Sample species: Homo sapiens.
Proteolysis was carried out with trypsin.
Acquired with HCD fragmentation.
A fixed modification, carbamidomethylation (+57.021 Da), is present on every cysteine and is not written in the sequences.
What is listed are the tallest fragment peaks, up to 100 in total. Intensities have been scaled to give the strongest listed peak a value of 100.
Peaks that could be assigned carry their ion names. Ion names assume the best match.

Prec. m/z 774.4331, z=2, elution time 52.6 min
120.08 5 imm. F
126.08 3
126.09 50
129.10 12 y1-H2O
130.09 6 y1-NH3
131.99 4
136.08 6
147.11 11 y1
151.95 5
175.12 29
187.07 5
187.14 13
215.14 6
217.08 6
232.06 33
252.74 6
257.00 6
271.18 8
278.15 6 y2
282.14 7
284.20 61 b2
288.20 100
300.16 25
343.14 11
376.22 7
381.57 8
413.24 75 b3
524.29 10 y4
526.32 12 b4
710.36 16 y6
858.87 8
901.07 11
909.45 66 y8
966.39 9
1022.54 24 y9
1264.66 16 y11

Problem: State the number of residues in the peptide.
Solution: The peptide has 13 residues.

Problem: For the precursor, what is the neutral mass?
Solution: In daltons, 1546.852, from (m/z − 1.00728) × 2.

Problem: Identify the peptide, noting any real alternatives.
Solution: (ac)-IKELIAQGEFVMK - 0.99

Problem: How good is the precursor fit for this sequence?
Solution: Expected m/z 774.4287; deviation +5.6 ppm.